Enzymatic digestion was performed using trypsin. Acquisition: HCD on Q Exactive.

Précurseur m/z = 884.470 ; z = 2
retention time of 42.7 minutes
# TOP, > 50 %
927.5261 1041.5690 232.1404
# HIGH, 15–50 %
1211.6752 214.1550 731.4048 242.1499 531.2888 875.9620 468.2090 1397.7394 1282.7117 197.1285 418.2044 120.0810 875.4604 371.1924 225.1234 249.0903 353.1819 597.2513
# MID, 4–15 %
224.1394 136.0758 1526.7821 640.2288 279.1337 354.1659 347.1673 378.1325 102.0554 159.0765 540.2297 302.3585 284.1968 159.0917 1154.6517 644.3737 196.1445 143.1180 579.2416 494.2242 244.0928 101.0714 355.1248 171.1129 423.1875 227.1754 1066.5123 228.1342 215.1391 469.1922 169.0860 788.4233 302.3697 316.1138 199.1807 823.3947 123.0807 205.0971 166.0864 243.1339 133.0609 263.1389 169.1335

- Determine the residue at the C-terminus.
  Arginine (R).

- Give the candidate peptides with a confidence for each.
  1) QLEDAGLNPVSIIADGR (99%)

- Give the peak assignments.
  a1: 101.0714
imm E: 102.0554
int. GL-CO: 143.1180
int. PV-CO: 169.1335
int. GL: 171.1129
int. PV: 197.1285
int. II-CO: 199.1807
a2: 214.1550
int. LE-CO: 215.1391
b2-H2O: 224.1394
b2-NH3: 225.1234
int. II: 227.1754
int. LN: 228.1342
y2: 232.1404
b2: 242.1499
int. LE: 243.1339
int. DAG: 244.0928
int. EDA: 316.1138
y3: 347.1673
b3-H2O: 353.1819
b3-NH3: 354.1659
b3: 371.1924
y4: 418.2044
b4-H2O: 468.2090
b4-NH3: 469.1922
y5: 531.2888
b5-NH3: 540.2297
b6-NH3: 597.2513
y6: 644.3737
y7: 731.4048
b8-H2O: 823.3947
parent-H2O++: 875.4604
parent-H2O++ isotope: 875.9620
y9: 927.5261
y10: 1041.5690
y11: 1154.6517
y12: 1211.6752
y13: 1282.7117
y14: 1397.7394
y15: 1526.7821

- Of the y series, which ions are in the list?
  y2, y3, y4, y5, y6, y7, y9, y10, y11, y12, y13, y14 and y15.

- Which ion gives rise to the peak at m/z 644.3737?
  For m/z 644.3737, the assignment is y6: the last 6 residues (IIADGR), charge 1+.